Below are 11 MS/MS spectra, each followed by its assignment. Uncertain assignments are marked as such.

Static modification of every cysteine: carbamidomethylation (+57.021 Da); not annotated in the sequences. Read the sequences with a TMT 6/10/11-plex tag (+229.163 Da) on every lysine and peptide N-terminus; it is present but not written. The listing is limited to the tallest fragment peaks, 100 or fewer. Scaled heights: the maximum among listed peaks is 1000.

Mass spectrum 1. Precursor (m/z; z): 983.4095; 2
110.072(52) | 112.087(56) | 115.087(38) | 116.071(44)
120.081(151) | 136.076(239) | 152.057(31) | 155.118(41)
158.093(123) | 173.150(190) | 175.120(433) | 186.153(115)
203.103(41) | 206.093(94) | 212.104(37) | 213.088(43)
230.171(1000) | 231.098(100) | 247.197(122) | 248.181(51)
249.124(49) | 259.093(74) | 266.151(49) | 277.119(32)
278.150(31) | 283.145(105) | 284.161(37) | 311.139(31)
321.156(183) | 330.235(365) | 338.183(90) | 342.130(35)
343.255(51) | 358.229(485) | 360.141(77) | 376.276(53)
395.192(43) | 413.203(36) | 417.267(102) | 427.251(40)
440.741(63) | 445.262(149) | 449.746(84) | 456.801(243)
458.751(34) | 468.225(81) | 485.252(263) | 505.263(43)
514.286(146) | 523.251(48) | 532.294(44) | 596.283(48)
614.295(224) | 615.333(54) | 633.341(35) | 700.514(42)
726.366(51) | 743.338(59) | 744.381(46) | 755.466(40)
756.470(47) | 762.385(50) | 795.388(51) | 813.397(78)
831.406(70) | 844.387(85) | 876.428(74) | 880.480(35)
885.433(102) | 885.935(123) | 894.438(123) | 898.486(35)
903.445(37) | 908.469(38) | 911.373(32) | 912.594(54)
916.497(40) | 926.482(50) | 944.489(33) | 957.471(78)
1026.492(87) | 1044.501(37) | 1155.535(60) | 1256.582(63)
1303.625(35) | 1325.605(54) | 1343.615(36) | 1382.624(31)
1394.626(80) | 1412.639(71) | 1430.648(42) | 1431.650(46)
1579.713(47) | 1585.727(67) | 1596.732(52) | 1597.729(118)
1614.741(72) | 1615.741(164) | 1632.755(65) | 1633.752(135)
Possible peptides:
1) QSS[+79.9663]TES[+79.9663]ITEEFYR [65%]
2) QSST[+79.9663]ES[+79.9663]ITEEFYR [20%]
3) QS[+79.9663]STES[+79.9663]ITEEFYR [10%]
Same sequence; the site is what is uncertain.
Protein: A-kinase anchor protein SPHKAP (Sphkap, Q6NSW3)
Annotated peaks for the leading candidate:
112.087  immonium R-17
120.081  immonium F
136.076  immonium Y
158.093  y_1-17
175.120  y_1
230.171  intact tag
321.156  y_2-17
330.235  a_1
338.183  y_2
342.130  int(TEE-18)
358.229  b_1
360.141  int(TEE)
417.267  a_2
427.251  b_2-18
445.262  b_2
468.225  y_3-17
485.252  y_3
514.286  b_3-98
596.283  y_4-18
614.295  y_4
615.333  b_4-98
743.338  y_5
744.381  b_5-98
844.387  y_6
911.373  b_6-98
957.471  y_7
1026.492  y_8-98
1155.535  y_9-98
1256.582  y_10-98

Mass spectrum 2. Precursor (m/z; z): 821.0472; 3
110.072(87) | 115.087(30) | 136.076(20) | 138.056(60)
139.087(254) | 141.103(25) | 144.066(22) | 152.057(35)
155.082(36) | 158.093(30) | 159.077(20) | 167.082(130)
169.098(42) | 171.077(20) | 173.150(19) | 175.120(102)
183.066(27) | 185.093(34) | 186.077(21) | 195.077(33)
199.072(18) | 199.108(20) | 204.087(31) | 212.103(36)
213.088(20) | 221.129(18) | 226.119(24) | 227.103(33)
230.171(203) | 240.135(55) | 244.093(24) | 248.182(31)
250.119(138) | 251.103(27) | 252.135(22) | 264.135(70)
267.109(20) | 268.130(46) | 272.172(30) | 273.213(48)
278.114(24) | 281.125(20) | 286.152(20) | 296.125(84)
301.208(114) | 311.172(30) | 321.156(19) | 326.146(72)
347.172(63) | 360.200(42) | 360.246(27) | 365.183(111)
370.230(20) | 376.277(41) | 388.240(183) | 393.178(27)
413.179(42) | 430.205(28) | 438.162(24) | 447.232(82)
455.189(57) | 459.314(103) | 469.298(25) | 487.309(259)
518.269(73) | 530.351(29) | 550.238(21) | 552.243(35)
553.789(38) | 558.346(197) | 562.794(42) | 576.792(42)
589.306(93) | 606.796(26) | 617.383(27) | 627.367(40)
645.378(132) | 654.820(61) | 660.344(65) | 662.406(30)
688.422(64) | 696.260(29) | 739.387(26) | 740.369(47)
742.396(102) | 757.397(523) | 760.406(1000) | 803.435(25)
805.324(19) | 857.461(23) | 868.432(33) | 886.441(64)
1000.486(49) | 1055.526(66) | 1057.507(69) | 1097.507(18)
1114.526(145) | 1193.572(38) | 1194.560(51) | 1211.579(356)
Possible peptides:
1) ASVASDPES[+79.9663]PPGGNEPAAASGQR [99%]
Mods: phosphorylation on S9
Protein: mRNA cap guanine-N(7) methyltransferase (Rnmt, Q9D0L8)
Annotated peaks:
141.103  int(PA-28)
155.082  int(PG)
158.093  y_1-17
159.077  int(AS)
169.098  int(PA)
175.120  y_1
185.093  int(DP-28)
199.108  int(PE-28)
212.103  int(PGG)
213.088  int(DP)
227.103  int(PE)
230.171  intact tag
240.135  int(PAA)
244.093  int(NE)
252.135  int(PPG)
273.213  a_1
286.152  y_2-17
301.208  b_1
311.172  int(PAAA)
326.146  int(PGGN)
360.200  y_3
360.246  a_2
370.230  b_2-18
388.240  b_2
430.205  y_4-17
447.232  y_4
455.189  int(PGGNE)
459.314  a_3
469.298  b_3-18
487.309  b_3
518.269  y_5
530.351  a_4
552.243  int(PPGGNE)
558.346  b_4
589.306  y_6
617.383  a_5
627.367  b_5-18
645.378  b_5
654.820  y_14(2+)
660.344  y_7
739.387  y_8-18
740.369  y_8-17
742.396  b_6-18
757.397  y_8
760.406  b_6
857.461  b_7
868.432  y_9-18
886.441  y_9
1000.486  y_10
1055.526  b_9-98
1057.507  y_11
1097.507  y_12-17
1114.526  y_12
1193.572  y_13-18
1194.560  y_13-17
1211.579  y_13

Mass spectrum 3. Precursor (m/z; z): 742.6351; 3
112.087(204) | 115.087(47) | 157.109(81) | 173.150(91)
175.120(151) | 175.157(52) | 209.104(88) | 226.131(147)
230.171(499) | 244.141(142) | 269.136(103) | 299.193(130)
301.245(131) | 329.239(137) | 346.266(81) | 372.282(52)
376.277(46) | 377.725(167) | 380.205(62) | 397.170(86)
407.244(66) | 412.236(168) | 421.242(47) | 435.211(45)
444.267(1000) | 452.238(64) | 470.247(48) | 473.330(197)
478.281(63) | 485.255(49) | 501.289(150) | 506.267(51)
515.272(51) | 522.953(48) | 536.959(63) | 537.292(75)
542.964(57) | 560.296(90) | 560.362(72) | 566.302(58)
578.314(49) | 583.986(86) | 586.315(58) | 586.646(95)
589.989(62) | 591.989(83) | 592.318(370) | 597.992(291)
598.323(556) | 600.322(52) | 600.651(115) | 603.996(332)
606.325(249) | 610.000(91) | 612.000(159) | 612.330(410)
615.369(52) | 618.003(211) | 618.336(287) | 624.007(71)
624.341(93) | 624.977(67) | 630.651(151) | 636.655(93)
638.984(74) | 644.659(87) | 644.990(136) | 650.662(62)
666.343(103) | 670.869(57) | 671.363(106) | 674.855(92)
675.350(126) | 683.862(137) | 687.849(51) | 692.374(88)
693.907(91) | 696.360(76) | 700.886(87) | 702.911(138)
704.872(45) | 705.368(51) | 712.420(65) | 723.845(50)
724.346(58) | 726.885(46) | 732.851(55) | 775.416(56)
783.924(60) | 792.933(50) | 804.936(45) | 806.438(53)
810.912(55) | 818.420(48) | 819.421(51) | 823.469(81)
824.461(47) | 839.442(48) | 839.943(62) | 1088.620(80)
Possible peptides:
1) VDGPRS[+79.9663]PS[+79.9663]YGRS[+79.9663]RS[+79.9663]R [50%]
2) VDGPRS[+79.9663]PS[+79.9663]Y[+79.9663]GRSRS[+79.9663]R [20%]
3) VDGPRS[+79.9663]PSY[+79.9663]GRS[+79.9663]RS[+79.9663]R [20%]
4) VDGPRSPS[+79.9663]Y[+79.9663]GRS[+79.9663]RS[+79.9663]R [5%]
Same sequence; the site is what is uncertain.
Protein: Serine/arginine-rich splicing factor 1 (Srsf1, Q6PDM2)
Annotated peaks for the leading candidate:
112.087  immonium R-17
157.109  y_1-18
175.120  y_1
230.171  intact tag
244.141  y_2-98
301.245  a_1
329.239  b_1
377.725  b_5(2+)
412.236  b_6-98(2+)
444.267  b_2
501.289  b_3
823.469  b_6-98
824.461  b_6-98 M+1

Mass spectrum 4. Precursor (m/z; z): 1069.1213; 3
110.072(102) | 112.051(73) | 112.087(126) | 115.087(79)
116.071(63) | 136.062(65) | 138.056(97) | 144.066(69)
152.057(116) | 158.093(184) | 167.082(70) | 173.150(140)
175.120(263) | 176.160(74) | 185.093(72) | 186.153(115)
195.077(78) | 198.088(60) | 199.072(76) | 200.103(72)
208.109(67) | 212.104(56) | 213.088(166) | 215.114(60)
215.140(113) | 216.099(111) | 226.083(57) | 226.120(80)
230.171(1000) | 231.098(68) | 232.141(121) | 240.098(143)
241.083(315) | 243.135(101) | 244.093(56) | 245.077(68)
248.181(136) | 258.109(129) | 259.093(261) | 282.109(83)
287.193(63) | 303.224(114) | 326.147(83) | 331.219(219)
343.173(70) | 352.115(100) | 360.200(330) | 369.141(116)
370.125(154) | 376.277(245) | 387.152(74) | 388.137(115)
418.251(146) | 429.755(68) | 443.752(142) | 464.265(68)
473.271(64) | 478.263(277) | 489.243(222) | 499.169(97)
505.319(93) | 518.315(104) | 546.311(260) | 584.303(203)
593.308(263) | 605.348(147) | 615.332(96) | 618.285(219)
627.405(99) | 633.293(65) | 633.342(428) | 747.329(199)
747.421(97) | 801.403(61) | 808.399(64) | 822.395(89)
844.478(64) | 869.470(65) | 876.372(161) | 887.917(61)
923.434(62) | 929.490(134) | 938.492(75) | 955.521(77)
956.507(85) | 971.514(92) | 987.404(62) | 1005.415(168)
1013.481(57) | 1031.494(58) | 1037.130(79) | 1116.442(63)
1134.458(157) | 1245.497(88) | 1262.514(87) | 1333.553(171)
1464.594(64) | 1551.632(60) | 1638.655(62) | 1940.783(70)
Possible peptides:
1) TSQSPRS[+79.9663]PDSSQSSMAQEEEEEEQGR [98%]
Mods: phosphorylation on S7
Protein: DNA damage-inducible transcript 3 protein (Ddit3, P35639)
Annotated peaks:
112.087  immonium R-17
158.093  y_1-17
167.082  int(SP-18)
175.120  y_1
185.093  int(SP)
198.088  int(SQ-18)
200.103  int(AQ)
213.088  int(PD)
215.114  y_2-17
216.099  int(SQ)
230.171  intact tag
231.098  int(EE-28)
232.141  y_2
240.098  int(QE-18)
241.083  int(EE-18)
258.109  int(QE)
259.093  int(EE)
303.224  a_1
331.219  b_1
343.173  y_3-17
360.200  y_3
369.141  int(QEE-18)
370.125  int(EEE-18)
387.152  int(QEE)
388.137  int(EEE)
418.251  b_2
443.752  b_6(2+)
478.263  b_7-98(2+)
489.243  y_4
518.315  a_3
546.311  b_3
584.303  b_9-98(2+)
605.348  a_4
615.332  b_4-18
618.285  y_5
633.293  b_9(2+)
633.342  b_4
747.329  y_6
822.395  b_14-98(2+)
869.470  b_6-17
876.372  y_7
887.917  b_15-98(2+)
923.434  b_16-98(2+)
955.521  b_7-98
987.404  y_8-18
1005.415  y_8
1116.442  y_9-18
1134.458  y_9
1245.497  y_10-17
1262.514  y_10
1333.553  y_11
1464.594  y_12
1551.632  y_13
1638.655  y_14
1940.783  y_17

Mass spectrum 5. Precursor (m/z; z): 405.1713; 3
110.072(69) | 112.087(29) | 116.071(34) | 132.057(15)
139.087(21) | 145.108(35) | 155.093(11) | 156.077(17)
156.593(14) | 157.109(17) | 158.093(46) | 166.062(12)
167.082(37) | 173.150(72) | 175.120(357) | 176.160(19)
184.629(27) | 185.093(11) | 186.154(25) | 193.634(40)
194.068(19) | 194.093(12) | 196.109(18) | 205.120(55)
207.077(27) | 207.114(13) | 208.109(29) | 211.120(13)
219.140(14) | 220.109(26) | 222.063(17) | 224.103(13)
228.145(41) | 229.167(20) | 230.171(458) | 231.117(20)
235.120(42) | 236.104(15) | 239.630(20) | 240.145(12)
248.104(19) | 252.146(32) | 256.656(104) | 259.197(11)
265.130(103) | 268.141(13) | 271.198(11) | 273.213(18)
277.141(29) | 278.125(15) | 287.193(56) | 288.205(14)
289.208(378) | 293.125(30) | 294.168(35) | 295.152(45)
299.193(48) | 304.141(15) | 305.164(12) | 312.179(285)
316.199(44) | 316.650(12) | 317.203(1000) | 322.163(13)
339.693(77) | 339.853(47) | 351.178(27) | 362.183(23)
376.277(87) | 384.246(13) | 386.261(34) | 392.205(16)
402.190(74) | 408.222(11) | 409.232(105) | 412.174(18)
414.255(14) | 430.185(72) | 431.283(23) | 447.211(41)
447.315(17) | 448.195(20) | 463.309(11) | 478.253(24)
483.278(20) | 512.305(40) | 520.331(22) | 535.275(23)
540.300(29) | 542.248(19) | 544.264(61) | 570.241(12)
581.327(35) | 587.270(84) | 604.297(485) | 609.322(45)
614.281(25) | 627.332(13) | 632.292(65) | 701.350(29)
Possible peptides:
1) SPS[+79.9663]GS[+79.9663]PHR [95%]
Mods: phosphorylation on S3 and phosphorylation on S5
Annotated peaks:
110.072  immonium H
112.087  immonium R-17
156.593  y_2(2+)
157.109  y_1-18
158.093  y_1-17
175.120  y_1
205.120  y_3(2+)
230.171  intact tag
235.120  int(PH)
239.630  y_4-98(2+)
268.141  y_5-98(2+)
289.208  a_1
294.168  y_2-18
295.152  y_2-17
312.179  y_2
317.203  b_1
386.261  a_2
392.205  y_3-17
409.232  y_3
414.255  b_2
478.253  y_4-98
483.278  b_3-98
535.275  y_5-98
540.300  b_4-98

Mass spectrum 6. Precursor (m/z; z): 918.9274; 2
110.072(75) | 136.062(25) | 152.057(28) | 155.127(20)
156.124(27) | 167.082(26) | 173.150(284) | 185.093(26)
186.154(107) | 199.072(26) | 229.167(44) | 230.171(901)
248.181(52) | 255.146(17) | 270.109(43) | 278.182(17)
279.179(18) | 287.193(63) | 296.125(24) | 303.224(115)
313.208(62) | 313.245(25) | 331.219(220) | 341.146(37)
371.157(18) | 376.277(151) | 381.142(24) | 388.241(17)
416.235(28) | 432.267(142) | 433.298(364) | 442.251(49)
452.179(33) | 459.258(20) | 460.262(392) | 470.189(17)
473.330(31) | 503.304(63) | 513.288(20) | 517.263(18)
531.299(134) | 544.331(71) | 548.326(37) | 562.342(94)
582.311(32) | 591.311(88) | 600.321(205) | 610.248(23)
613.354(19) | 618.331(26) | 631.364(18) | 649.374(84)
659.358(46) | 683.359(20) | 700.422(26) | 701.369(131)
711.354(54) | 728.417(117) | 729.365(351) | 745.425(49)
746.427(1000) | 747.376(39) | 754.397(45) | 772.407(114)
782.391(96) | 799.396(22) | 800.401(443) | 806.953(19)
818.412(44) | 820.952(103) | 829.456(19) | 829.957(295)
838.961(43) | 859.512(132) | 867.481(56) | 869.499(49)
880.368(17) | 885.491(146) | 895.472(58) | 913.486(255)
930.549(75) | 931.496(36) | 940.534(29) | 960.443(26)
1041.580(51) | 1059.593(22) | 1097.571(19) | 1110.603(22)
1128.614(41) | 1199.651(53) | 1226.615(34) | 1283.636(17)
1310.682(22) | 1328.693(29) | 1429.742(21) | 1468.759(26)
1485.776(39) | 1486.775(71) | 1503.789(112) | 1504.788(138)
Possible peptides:
1) T[+79.9663]EAS[+79.9663]EALPSEGK [90%]
2) TEAS[+79.9663]EALPS[+79.9663]EGK [5%]
Same sequence; the site is what is uncertain.
Mods: phosphorylation on T1 and phosphorylation on S4
Protein: Chromogranin-A (Chga, P26339)
Annotated peaks for the leading candidate:
230.171  intact tag
371.157  int(PSEG)
376.277  y_1
433.298  y_2
442.251  b_2-98
513.288  b_3-98
544.331  y_3-18
562.342  y_3
631.364  y_4-18
649.374  y_4
728.417  y_5-18
746.427  y_5
859.512  y_6
880.368  b_6-98
930.549  y_7
1041.580  y_8-18
1059.593  y_8
1128.614  y_9-98
1199.651  y_10-98
1328.693  y_11-98

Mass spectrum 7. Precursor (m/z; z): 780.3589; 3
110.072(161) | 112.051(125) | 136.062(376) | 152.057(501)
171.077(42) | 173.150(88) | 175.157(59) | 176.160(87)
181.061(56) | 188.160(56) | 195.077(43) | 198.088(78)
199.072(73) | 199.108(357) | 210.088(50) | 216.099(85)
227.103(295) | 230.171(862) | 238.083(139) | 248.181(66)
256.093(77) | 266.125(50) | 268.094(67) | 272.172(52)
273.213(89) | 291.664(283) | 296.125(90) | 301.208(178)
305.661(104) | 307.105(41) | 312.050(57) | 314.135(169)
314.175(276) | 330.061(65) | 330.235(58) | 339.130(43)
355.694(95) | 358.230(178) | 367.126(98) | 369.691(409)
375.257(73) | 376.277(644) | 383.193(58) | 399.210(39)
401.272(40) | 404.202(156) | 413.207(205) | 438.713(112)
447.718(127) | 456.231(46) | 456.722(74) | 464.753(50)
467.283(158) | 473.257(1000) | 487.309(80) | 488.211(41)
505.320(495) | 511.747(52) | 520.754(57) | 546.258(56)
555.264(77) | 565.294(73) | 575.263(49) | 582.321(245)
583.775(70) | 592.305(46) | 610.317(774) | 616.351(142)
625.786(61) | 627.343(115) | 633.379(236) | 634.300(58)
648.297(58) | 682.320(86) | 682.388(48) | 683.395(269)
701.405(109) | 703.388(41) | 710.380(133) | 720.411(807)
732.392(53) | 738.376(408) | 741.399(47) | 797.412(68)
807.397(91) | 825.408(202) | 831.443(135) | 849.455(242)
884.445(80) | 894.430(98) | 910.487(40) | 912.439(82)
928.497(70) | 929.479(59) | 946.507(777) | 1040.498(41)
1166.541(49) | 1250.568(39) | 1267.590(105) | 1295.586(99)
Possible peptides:
1) QDHQSSQS[+79.9663]GEPESQEK [95%]
2) QDHQSS[+79.9663]QSGEPESQEK [5%]
Same sequence; the site is what is uncertain.
Mods: phosphorylation on S8
Protein: Pre-mRNA-splicing factor 38B (Prpf38b, Q80SY5)
Annotated peaks for the leading candidate:
110.072  immonium H
198.088  int(QS-18)
199.108  int(EP-28)
216.099  int(QS)
227.103  int(EP)
230.171  intact tag
266.125  int(HQ)
296.125  int(PES-18)
305.661  b_3(2+)
314.135  int(PES)
330.235  a_1
358.230  b_1
369.691  b_4(2+)
376.277  y_1
404.202  b_5-18(2+)
413.207  b_5(2+)
447.718  b_6-18(2+)
456.231  b_2-17
456.722  b_6(2+)
464.753  y_6-18(2+)
473.257  b_2
487.309  y_2-18
505.320  y_2
511.747  b_7-18(2+)
520.754  b_7(2+)
555.264  b_8-98(2+)
582.321  a_3
583.775  b_9-98(2+)
592.305  b_3-18
610.317  b_3
616.351  y_3-17
633.379  y_3
648.297  b_10-98(2+)
703.388  y_4-17
710.380  a_4
720.411  y_4
738.376  b_4
797.412  a_5
807.397  b_5-18
825.408  b_5
831.443  y_5-18
849.455  y_5
884.445  a_6
894.430  b_6-18
912.439  b_6
928.497  y_6-18
929.479  y_6-17
946.507  y_6
1040.498  b_7
1166.541  b_9-98
1295.586  b_10-98

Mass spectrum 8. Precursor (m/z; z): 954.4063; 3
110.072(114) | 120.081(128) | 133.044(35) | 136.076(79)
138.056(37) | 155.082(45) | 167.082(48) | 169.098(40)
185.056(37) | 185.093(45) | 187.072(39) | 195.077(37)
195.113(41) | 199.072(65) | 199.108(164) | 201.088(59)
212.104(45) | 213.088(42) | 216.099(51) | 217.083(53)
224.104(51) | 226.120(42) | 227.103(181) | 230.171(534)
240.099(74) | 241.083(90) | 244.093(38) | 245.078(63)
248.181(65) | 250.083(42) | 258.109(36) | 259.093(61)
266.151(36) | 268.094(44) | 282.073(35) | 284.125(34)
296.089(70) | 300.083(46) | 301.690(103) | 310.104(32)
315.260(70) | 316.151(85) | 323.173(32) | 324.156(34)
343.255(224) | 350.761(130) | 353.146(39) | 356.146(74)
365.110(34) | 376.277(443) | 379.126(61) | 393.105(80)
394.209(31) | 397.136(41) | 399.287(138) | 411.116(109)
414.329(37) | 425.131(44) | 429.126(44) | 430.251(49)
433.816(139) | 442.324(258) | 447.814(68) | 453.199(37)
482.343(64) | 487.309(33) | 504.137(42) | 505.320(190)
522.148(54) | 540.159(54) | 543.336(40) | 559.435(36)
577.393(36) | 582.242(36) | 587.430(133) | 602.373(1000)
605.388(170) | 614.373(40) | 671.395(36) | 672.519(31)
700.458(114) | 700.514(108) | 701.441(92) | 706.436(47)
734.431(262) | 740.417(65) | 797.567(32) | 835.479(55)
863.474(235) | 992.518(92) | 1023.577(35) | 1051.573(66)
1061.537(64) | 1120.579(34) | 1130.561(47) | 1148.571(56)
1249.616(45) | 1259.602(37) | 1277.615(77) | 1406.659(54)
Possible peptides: no peptide assigned

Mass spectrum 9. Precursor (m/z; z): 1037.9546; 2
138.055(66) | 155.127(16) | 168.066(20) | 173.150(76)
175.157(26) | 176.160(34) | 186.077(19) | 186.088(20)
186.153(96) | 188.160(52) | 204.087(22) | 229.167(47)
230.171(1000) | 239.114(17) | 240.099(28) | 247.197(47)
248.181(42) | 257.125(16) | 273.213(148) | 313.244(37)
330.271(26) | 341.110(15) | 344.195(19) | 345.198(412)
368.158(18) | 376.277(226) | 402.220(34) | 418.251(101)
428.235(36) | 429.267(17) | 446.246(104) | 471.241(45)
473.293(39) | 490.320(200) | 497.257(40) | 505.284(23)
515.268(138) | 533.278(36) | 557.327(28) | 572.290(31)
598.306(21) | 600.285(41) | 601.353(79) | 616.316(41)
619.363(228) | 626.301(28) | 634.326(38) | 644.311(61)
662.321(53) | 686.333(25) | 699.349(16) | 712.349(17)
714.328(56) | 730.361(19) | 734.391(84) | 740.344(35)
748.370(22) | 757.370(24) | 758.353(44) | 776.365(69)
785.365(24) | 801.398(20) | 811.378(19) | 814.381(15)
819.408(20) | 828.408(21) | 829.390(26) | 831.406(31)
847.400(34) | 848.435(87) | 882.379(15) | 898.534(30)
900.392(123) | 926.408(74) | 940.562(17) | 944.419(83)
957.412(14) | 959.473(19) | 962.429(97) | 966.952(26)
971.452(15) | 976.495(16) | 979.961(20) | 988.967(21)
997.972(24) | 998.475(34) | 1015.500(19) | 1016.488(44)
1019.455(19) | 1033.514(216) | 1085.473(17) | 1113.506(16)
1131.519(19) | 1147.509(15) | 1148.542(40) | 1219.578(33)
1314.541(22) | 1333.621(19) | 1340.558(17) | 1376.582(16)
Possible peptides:
1) DTS[+79.9663]ENADGQNDENK [98%]
Mods: phosphorylation on S3
Protein: Matrin-3 (Matr3, Q8K310)
Annotated peaks:
186.088  int(NA)
230.171  intact tag
345.198  b_1
376.277  y_1
418.251  a_2
428.235  b_2-18
446.246  b_2
473.293  y_2-17
490.320  y_2
515.268  b_3-98
601.353  y_3-18
619.363  y_3
644.311  b_4-98
734.391  y_4
758.353  b_5-98
829.390  b_6-98
831.406  y_5-17
848.435  y_5
944.419  b_7-98
959.473  y_6-17
976.495  y_6
988.967  prec-98(2+)
1015.500  y_7-18
1016.488  y_7-17
1033.514  y_7
1131.519  y_8-17
1148.542  y_8
1219.578  y_9
1333.621  y_10

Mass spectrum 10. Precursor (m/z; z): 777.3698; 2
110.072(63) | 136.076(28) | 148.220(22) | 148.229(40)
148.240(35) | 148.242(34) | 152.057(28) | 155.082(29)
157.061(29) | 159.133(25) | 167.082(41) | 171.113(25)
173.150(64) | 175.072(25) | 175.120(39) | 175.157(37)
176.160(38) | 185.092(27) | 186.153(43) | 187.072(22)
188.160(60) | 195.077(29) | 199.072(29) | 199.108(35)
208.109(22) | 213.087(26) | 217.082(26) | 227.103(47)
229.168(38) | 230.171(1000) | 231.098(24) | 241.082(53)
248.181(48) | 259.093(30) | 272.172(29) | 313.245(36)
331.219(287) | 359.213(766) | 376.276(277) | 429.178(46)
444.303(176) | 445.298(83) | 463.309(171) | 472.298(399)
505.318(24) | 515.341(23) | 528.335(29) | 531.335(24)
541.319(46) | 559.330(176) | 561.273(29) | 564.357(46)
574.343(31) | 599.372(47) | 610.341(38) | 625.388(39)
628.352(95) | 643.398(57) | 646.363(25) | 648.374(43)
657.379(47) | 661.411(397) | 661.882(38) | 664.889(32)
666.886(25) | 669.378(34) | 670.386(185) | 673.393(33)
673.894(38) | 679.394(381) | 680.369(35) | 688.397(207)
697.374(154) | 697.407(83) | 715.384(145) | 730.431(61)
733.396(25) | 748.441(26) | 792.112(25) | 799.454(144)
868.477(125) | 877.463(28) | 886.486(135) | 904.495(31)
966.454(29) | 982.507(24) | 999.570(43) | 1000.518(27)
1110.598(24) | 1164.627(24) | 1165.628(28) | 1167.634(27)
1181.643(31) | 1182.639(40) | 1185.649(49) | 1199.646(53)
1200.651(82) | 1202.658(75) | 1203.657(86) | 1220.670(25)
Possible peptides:
1) EISS[+79.9663]S[+79.9663]PTSK [95%]
2) EIS[+79.9663]SS[+79.9663]PTSK [5%]
Same sequence; the site is what is uncertain.
Mods: phosphorylation on S4 and phosphorylation on S5
Protein: Serine/arginine repetitive matrix protein 2 (Srrm2, Q8BTI8)
Annotated peaks for the leading candidate:
230.171  intact tag
359.213  b_1
376.276  y_1
444.303  a_2
445.298  y_2-18
463.309  y_2
472.298  b_2
531.335  a_3
541.319  b_3-18
559.330  b_3
564.357  y_3
628.352  b_4-98
643.398  y_4-18
661.411  y_4
730.431  y_5-98

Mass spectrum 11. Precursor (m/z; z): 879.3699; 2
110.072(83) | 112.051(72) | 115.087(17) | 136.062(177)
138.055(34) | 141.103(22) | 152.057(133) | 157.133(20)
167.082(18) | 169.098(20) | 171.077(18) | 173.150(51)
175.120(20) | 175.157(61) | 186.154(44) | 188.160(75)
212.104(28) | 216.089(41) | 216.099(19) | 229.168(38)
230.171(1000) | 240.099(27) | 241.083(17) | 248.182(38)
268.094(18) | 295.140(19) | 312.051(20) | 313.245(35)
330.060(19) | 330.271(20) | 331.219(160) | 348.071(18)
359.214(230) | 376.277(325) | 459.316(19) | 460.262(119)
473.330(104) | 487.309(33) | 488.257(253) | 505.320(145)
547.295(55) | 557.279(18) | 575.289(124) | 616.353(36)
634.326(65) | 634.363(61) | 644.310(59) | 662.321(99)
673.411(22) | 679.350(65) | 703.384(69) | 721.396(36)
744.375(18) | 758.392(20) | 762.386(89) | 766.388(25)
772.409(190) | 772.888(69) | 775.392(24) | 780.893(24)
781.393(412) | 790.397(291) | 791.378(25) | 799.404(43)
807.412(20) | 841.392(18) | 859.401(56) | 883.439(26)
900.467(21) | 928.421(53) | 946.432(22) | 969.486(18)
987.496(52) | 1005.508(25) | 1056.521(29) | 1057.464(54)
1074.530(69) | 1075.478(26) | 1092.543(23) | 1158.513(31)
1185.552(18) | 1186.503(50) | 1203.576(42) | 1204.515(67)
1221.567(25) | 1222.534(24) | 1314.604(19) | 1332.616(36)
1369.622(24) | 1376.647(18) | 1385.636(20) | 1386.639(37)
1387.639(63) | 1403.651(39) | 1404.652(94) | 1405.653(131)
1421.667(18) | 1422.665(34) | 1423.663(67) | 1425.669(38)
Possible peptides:
1) EESSQS[+79.9663]S[+79.9663]EEK [75%]
2) EESS[+79.9663]QSS[+79.9663]EEK [10%]
3) EES[+79.9663]SQSS[+79.9663]EEK [5%]
Same sequence; the site is what is uncertain.
Protein: Ankyrin-2 (Ank2, Q8C8R3)
Annotated peaks for the leading candidate:
230.171  intact tag
331.219  a_1
359.214  b_1
376.277  y_1
460.262  a_2
487.309  y_2-18
488.257  b_2
505.320  y_2
547.295  a_3
557.279  b_3-18
575.289  b_3
616.353  y_3-18
634.326  a_4
634.363  y_3
644.310  b_4-18
662.321  b_4
703.384  y_4-98
859.401  b_6-98

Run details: The sample derives from Mus musculus.